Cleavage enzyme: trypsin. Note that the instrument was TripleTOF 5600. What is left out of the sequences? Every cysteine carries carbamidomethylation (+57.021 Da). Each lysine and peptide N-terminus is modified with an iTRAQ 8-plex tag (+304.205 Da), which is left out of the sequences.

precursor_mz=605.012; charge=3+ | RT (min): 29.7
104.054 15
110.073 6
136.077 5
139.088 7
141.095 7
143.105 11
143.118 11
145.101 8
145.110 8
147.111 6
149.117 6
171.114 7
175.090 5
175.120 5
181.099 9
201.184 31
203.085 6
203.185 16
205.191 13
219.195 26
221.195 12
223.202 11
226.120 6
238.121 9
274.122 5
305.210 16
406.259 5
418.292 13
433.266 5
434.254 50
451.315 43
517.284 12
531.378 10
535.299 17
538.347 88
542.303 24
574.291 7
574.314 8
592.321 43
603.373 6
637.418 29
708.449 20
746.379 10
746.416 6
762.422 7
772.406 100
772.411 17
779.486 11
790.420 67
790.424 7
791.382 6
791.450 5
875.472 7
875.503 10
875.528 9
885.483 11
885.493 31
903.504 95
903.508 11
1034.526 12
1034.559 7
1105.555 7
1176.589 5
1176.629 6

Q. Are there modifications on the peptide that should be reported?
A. None.

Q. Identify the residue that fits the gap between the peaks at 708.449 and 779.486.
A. gap=71.037; residue=alanine (A); residue mass=71.037

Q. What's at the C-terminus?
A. K, that is, lysine.

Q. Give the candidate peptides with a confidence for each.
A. ETGPTLMAAVSK, 99%

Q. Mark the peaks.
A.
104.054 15 immonium M
110.073 6 n/a
136.077 5 n/a
139.088 7 n/a
141.095 7 n/a
143.105 11 n/a
143.118 11 n/a
145.101 8 n/a
145.110 8 n/a
147.111 6 n/a
149.117 6 n/a
171.114 7 n/a
175.090 5 n/a
175.120 5 n/a
181.099 9 n/a
201.184 31 n/a
203.085 6 n/a
203.185 16 n/a
205.191 13 n/a
219.195 26 n/a
221.195 12 n/a
223.202 11 n/a
226.120 6 n/a
238.121 9 n/a
274.122 5 internal MAA
305.210 16 tag ion
406.259 5 a1
418.292 13 n/a
433.266 5 n/a
434.254 50 b1
451.315 43 y1
517.284 12 b2-H2O
531.378 10 n/a
535.299 17 b2
538.347 88 y2
542.303 24 n/a
574.291 7 n/a
574.314 8 b3-H2O
592.321 43 b3
603.373 6 n/a
637.418 29 y3
708.449 20 y4
746.379 10 n/a
746.416 6 n/a
762.422 7 a5
772.406 100 n/a
772.411 17 b5-H2O
779.486 11 y5
790.420 67 n/a
790.424 7 b5
791.382 6 n/a
791.450 5 n/a
875.472 7 n/a
875.503 10 n/a
875.528 9 n/a
885.483 11 n/a
885.493 31 b6-H2O
903.504 95 n/a
903.508 11 b6
1034.526 12 n/a
1034.559 7 b7
1105.555 7 n/a
1176.589 5 n/a
1176.629 6 b9

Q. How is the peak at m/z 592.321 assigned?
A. mz=592.321; ion=b3; description=the first 3 residues (ETG), charge 1+

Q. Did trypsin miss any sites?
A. The peptide contains none.